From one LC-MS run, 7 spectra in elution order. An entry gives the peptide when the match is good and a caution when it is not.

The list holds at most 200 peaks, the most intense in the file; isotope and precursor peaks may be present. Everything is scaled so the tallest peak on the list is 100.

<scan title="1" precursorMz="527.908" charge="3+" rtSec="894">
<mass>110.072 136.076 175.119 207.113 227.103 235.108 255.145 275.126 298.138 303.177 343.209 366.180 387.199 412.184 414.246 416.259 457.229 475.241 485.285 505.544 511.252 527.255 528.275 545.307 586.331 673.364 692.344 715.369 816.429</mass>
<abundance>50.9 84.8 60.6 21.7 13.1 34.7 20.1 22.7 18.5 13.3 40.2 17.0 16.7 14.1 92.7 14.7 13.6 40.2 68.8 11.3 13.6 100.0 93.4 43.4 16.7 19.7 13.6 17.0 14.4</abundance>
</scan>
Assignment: YAGQGSDTESTAAAPR 90%
Annotated peaks: 175.12: y1 +R; 343.21: y3 +AP; 414.25: y4 +A; 485.29: y5 +A; 586.33: y6 +T; 673.36: y7 +S; 235.11: b2 +YA; 255.15: y2-NH3; 207.11: a2; 136.08: immonium Y
Likely also present: HHLSPETSM(+15.99)EIQR, charge 3, m/z 527.59; its peaks: 275.13: b2; 303.18: y2; 416.26: y3; 475.24: b4; 545.31: y4; 692.34: y5

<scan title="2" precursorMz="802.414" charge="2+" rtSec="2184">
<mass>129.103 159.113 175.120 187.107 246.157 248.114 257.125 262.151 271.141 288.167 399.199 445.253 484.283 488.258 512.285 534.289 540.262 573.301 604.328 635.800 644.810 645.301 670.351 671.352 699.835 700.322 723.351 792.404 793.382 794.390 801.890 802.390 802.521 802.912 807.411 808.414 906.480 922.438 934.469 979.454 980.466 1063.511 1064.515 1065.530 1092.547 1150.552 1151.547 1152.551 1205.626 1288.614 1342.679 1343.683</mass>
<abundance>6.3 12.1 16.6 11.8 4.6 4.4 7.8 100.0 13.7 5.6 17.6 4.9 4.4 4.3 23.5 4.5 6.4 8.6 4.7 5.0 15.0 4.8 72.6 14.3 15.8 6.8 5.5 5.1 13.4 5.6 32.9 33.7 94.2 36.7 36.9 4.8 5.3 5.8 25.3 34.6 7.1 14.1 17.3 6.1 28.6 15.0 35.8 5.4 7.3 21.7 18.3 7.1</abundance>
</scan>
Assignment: AAQQLLGDHPPVDSR 99%
Annotated peaks: 175.12: y1 +R; 262.15: y2 +S; 573.30: y5 +PVD; 670.35: y6 +P; 807.41: y7 +H; 922.44: y8 +D; 979.45: y9 +G; 1092.55: y10 +L; 1205.63: y11 +L; 271.14: b3 +AAQ; 399.20: b4 +Q; 512.29: b5 +L; 934.47: b9; 1342.68: b13; 906.48: a9; 257.13: QQ internal; 671.35: y6 iso1; 808.41: y7 iso1; 1343.68: b13 iso1

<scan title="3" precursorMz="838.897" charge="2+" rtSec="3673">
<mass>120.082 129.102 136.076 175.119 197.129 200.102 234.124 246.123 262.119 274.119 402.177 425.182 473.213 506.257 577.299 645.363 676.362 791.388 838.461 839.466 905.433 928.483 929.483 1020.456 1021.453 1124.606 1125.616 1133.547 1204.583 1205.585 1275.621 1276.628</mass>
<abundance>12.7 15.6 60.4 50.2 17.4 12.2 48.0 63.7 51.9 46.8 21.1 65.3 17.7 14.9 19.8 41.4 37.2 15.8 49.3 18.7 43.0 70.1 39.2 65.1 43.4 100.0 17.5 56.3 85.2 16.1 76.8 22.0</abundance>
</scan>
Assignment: SWQAALDNDVATTER 99%
Annotated peaks: 175.12: y1 +R; 506.26: y4 +TTE; 577.30: y5 +A; 676.36: y6 +V; 791.39: y7 +D; 905.43: y8 +N; 1020.46: y9 +D; 1133.55: y10 +L; 1204.58: y11 +A; 1275.62: y12 +A; 274.12: b2 +SW; 402.18: b3 +Q; 473.21: b4 +A; 246.12: a2; 200.10: QA internal; 1021.45: y9 iso1; 1205.59: y11 iso1; 1276.63: y12 iso1

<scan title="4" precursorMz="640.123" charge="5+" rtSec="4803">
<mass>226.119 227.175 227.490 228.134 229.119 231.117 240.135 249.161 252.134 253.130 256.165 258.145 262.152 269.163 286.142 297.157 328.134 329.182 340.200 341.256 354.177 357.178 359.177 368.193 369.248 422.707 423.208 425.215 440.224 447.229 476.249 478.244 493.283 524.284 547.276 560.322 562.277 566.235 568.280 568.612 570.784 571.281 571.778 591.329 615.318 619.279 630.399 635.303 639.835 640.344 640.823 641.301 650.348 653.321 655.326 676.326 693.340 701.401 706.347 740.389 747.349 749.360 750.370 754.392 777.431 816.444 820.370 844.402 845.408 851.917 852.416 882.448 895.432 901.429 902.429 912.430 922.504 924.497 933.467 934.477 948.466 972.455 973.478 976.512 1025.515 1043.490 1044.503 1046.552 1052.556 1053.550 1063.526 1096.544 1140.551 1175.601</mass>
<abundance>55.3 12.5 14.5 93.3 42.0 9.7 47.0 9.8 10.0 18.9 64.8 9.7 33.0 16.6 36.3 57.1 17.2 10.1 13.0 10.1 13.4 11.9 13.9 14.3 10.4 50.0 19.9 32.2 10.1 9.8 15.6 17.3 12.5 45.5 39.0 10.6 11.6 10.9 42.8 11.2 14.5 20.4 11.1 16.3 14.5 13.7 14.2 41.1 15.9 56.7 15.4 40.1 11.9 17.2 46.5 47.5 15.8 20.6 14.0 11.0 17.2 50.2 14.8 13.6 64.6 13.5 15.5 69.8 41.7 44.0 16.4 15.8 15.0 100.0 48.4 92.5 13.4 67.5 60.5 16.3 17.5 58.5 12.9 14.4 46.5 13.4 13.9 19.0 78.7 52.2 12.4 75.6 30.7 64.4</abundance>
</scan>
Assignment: NILKDEYGIEPAAGGAVMVAGPAAGPAEAAEEK 90%
Annotated peaks: 547.28: y5; 676.33: y6 +E; 747.35: y7 +A; 844.40: y8 +P; 422.71: y8++; 901.43: y9 +G; 972.46: y10 +A; 1043.49: y11 +A; 1140.55: y12 +P; 570.78: y12++; 228.13: b2 +NI; 933.47: b8; 1046.55: b9 +I; 1175.60: b10 +E; 258.15: y2-H2O; 562.28: y12-NH3++; 226.12: AGP internal; 240.14: PAA internal; 297.16: PAAG internal; 354.18: PAAGG internal; 359.18: GAVM internal; 425.22: PAAGGA internal; 423.21: y8++ iso1; 571.28: y12++ iso1; 571.78: y12++ iso2; 845.41: y8 iso1; 902.43: y9 iso1; 934.48: b8 iso1; 1044.50: y11 iso1

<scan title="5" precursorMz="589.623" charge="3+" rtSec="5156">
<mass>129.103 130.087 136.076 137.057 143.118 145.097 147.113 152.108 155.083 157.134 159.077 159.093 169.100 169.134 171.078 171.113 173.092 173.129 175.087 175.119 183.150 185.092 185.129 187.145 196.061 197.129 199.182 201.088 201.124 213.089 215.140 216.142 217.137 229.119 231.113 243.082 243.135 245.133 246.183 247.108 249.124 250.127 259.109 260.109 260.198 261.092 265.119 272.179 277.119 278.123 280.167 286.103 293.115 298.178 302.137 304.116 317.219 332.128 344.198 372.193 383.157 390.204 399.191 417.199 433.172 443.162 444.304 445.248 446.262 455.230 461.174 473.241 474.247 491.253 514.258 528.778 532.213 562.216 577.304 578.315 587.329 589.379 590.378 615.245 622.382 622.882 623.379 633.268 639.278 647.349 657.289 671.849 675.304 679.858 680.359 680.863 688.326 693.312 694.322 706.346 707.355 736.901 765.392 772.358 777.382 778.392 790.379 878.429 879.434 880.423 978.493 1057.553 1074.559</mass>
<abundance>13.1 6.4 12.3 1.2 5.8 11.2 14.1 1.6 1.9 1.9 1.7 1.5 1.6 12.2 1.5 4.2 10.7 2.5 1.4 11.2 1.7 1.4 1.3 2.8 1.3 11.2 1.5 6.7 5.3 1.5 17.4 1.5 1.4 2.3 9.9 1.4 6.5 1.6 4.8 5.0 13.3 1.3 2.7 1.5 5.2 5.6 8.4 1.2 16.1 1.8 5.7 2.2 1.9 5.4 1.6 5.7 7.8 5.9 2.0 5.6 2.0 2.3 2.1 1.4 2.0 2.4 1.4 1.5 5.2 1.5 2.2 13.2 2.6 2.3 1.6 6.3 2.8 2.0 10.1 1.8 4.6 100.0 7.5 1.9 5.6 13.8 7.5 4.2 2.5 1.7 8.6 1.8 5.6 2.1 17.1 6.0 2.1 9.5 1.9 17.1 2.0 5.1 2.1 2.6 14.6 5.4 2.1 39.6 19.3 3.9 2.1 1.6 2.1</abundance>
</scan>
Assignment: EFLTSDPVTAEMEAVK 99%
Annotated peaks: 147.11: y1 +K; 246.18: y2 +V; 317.22: y3 +A; 446.26: y4 +E; 577.30: y5 +M; 706.35: y6 +E; 777.38: y7 +A; 878.43: y8 +T; 1074.56: y10 +PV; 277.12: b2 +EF; 390.20: b3 +L; 491.25: b4 +T; 693.31: b6 +SD; 129.10: y1-H2O; 130.09: y1-NH3; 528.78: y10-H2O++; 259.11: b2-H2O; 372.19: b3-H2O; 473.24: b4-H2O; 675.30: b6-H2O; 772.36: b7-H2O; 249.12: a2; 280.17: PVT-H2O internal; 286.10: TSD-H2O internal; 298.18: PVT internal; 302.14: TAE internal; 304.12: TSD internal; 332.13: AEM internal; 399.19: SDPV internal; 417.20: LTSD internal; 461.17: AEME internal; 250.13: a2 iso1; 278.12: b2 iso1; 474.25: b4-H2O iso1; 694.32: b6 iso1; 707.36: y6 iso1; 778.39: y7 iso1; 879.43: y8 iso1

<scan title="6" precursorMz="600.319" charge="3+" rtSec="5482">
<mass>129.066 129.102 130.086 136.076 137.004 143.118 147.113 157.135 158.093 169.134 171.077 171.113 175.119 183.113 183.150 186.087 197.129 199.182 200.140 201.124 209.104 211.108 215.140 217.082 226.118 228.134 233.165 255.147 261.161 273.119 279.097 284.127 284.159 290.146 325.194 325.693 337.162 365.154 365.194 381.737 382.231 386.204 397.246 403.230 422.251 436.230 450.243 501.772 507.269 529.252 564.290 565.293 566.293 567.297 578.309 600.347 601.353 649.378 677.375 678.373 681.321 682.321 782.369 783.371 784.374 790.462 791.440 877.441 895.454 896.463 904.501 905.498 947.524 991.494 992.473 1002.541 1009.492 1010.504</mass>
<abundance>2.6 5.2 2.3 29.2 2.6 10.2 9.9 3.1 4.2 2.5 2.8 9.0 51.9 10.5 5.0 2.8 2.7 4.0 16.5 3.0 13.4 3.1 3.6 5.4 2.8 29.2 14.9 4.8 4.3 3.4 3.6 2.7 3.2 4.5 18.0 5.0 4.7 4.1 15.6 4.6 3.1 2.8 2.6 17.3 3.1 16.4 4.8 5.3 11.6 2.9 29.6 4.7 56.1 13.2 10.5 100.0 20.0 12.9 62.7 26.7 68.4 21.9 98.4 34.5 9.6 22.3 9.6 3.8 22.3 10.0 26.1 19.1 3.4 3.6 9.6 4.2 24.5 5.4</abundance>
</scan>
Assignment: VQHAAGILNLTDYLDR 99%
Annotated peaks: 175.12: y1 +R; 290.15: y2 +D; 403.23: y3 +L; 566.29: y4 +Y; 681.32: y5 +D; 782.37: y6 +T; 895.45: y7 +L; 1009.49: y8 +N; 567.30: y15+++; 228.13: b2 +VQ; 365.19: b3 +H; 436.23: b4 +A; 507.27: b5 +A; 564.29: b6 +G; 677.38: b7 +I; 790.46: b8 +L; 904.50: b9 +N; 158.09: y1-NH3; 273.12: y2-NH3; 386.20: y3-NH3; 877.44: y7-H2O; 991.49: y8-H2O; 992.47: y8-NH3; 211.11: b2-NH3; 200.14: a2; 649.38: a7; 129.07: AG internal; 143.12: GI-CO internal; 171.11: GI internal; 197.13: LT-H2O internal; 209.10: HA internal; 215.14: LT internal; 217.08: TD internal; 279.10: DY internal; 337.16: QHA internal; 136.08: immonium Y; 565.29: b6 iso1; 678.37: b7 iso1; 682.32: y5 iso1; 783.37: y6 iso1; 784.37: y6 iso2; 896.46: y7 iso1; 905.50: b9 iso1; 1010.50: y8 iso1

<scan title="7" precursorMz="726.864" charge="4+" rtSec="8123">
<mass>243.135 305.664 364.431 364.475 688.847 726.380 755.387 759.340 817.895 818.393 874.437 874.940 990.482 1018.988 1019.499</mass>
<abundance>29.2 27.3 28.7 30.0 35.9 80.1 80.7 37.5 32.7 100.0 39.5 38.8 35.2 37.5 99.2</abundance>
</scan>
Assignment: HFGALTQLGTMLEELGDDRNALEAFR 60% or other 40%
Annotated peaks: 688.85: y12++; 817.90: y14++ +EE; 874.44: y15++ +L; 990.48: y17++ +TM; 1018.99: y18++ +G; 755.39: b7; 243.14: LE internal; 874.94: y15++ iso1

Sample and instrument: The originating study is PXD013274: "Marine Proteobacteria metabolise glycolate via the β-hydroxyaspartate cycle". Taxonomy: Paracoccus denitrificans PD1222. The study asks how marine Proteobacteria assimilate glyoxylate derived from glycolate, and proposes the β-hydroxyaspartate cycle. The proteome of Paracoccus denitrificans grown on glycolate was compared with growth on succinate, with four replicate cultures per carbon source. Conditions of this sample: strain: PD1222; material: cells; time: mid-exponential phase; extract: SDS lysate, tryptic peptides (SP3). Proteins were proteolysed with trypsin. The data come from Q Exactive.